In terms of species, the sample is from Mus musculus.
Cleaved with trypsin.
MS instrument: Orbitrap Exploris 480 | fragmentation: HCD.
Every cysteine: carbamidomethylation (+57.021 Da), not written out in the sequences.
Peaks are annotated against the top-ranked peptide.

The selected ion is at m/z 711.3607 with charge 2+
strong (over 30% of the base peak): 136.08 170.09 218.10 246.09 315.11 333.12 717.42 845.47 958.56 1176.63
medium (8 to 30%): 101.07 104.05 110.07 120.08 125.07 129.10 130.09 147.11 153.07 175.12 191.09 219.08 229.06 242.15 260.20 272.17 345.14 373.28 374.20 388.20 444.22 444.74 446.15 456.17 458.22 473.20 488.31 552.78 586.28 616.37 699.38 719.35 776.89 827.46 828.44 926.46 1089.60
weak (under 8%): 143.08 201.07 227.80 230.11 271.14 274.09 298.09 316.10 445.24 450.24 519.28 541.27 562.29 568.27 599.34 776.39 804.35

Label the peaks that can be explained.
mz,ion
246.09,b2
315.11,b3-H2O
218.10,a2
1176.63,y10
958.56,y8
845.47,y7
333.12,b3
104.05,imm(M)
229.06,b2-NH3
828.44,y7-NH3
147.11,y1
1089.60,y9
260.20,y2
345.14,int. TQD
488.31,y4
219.08,int. MS
446.15,b4-H2O
616.37,y5
473.20,int. QTQD
129.10,y1-H2O
373.28,y3
827.46,y7-H2O
458.22,int. TQDI
191.09,int. MS-CO
130.09,y1-NH3
101.07,imm(Q)
242.15,int. LQ
201.07,int. MS-H2O
230.11,int. QT
599.34,y5-NH3

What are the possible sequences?
NMSMLQTQDIIK
Est. probability: 99%

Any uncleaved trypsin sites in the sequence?
Count: 0.

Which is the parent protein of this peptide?
Delta(3,5)-Delta(2,4)-dienoyl-CoA isomerase, mitochondrial (Ech1, O35459), residues 297 to 308.